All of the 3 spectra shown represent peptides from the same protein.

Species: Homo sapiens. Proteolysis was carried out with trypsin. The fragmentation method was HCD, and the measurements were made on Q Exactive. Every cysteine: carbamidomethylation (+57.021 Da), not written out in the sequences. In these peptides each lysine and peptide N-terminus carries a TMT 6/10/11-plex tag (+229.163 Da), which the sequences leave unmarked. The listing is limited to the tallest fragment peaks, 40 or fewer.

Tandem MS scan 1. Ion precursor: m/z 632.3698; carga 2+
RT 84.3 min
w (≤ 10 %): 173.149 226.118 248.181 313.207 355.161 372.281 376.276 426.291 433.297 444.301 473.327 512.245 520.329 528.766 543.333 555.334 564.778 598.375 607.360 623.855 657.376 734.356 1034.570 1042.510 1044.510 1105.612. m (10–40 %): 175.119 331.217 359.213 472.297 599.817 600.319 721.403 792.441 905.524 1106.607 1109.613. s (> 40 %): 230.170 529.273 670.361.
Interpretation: EIANSSGK (99%)
Peak identities:
230.17  whole tag
331.22  a1
359.21  b1
376.28  y1
433.30  y2
444.30  a2
472.30  b2
520.33  y3
543.33  b3
607.36  y4
623.86  precursor-NH3^2+
657.38  b4
721.40  y5
792.44  y6
905.52  y7

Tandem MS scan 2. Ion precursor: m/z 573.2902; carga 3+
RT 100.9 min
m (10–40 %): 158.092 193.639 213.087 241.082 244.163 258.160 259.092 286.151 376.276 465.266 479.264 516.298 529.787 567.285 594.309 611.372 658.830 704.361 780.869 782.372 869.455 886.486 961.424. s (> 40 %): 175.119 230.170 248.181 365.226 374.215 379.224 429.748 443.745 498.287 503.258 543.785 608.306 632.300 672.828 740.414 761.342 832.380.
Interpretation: RQ[+0.9840]LEEAEEEAQR (99%)
Peak identities:
158.09  y1-NH3
175.12  y1
193.64  b1^2+
230.17  whole tag
241.08  int(EE-H2O)
258.16  b2^2+
259.09  int(EE)
286.15  y2-NH3
374.22  y3
379.22  b4^2+
443.75  b5^2+
479.26  b6^2+
498.29  b2-NH3
503.26  y4
543.79  b7^2+
567.29  precursor-H2O^3+
608.31  b8^2+
611.37  b3-NH3
632.30  y5
672.83  b9^2+
740.41  b4-NH3
761.34  y6
832.38  y7
869.46  b5-NH3
886.49  b5
961.42  y8

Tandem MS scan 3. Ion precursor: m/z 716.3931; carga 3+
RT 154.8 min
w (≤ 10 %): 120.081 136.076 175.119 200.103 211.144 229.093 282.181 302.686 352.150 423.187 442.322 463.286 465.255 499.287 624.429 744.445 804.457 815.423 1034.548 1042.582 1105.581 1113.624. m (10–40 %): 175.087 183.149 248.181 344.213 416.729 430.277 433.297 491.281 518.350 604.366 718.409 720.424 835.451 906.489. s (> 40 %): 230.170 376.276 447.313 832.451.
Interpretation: NFINNPLAQADW[+15.9949]AAK (90%)
Peak identities:
120.08  imm(F)
183.15  int(PL-CO)
200.10  int(AQ)
211.14  int(PL)
229.09  int(NN)
230.17  whole tag
282.18  int(PLA)
344.21  b1
376.28  y1
447.31  y2
463.29  a2
491.28  b2
518.35  y3
604.37  b3
718.41  b4
720.42  y4
804.46  a5
815.42  b5-NH3
832.45  b5
835.45  y5
906.49  y6
1034.55  y7
1042.58  b7
1105.58  y8
1113.62  b8

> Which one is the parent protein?
Myosin-9 (MYH9, P35579).